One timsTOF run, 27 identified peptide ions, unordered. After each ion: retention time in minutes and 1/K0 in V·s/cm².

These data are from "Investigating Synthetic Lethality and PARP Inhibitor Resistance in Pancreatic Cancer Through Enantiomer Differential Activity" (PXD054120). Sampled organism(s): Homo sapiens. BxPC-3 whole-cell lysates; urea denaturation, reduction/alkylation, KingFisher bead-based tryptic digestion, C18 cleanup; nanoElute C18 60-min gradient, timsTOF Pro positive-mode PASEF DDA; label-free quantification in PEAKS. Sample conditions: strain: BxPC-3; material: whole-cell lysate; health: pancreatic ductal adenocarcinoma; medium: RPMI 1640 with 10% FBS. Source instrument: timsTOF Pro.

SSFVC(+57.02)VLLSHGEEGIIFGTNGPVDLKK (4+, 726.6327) RT 50.1 min; 1/K0 = 0.997
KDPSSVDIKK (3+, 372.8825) RT 10.3 min; 1/K0 = 0.689
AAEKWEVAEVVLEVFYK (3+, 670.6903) RT 57.3 min; 1/K0 = 0.961
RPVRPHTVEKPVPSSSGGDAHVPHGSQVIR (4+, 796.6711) RT 16.8 min; 1/K0 = 1.059
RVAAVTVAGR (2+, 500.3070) RT 14.5 min; 1/K0 = 0.842
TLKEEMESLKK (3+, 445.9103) RT 20.4 min; 1/K0 = 0.748
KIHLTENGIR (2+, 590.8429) RT 16.3 min; 1/K0 = 0.912
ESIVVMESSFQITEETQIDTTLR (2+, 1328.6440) RT 58.3 min; 1/K0 = 1.345
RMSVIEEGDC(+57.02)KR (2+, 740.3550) RT 14.3 min; 1/K0 = 0.989
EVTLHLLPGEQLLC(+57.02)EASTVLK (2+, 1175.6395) RT 55.0 min; 1/K0 = 1.312
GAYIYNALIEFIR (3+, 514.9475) RT 57.5 min; 1/K0 = 0.826
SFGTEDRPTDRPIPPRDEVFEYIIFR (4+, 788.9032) RT 43.4 min; 1/K0 = 1.012
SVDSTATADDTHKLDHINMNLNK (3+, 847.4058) RT 26.0 min; 1/K0 = 1.042
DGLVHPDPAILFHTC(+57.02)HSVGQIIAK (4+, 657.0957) RT 41.1 min; 1/K0 = 0.930
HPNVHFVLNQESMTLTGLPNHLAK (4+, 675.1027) RT 37.1 min; 1/K0 = 0.982
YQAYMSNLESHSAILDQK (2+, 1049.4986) RT 33.0 min; 1/K0 = 1.221
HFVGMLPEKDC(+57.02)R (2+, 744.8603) RT 21.1 min; 1/K0 = 1.038
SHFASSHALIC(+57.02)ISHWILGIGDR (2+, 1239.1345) RT 47.3 min; 1/K0 = 1.390
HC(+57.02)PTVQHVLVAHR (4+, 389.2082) RT 14.7 min; 1/K0 = 0.698
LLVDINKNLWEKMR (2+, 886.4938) RT 36.5 min; 1/K0 = 1.121
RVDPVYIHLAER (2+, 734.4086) RT 26.2 min; 1/K0 = 1.024
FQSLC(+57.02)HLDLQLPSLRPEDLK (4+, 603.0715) RT 44.5 min; 1/K0 = 0.916
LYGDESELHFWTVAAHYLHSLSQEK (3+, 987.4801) RT 52.1 min; 1/K0 = 1.167
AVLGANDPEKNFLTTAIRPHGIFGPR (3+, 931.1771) RT 40.3 min; 1/K0 = 1.170
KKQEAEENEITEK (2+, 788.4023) RT 7.6 min; 1/K0 = 1.004
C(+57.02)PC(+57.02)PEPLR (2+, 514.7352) RT 18.3 min; 1/K0 = 0.831
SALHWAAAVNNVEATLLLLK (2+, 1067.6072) RT 55.8 min; 1/K0 = 1.247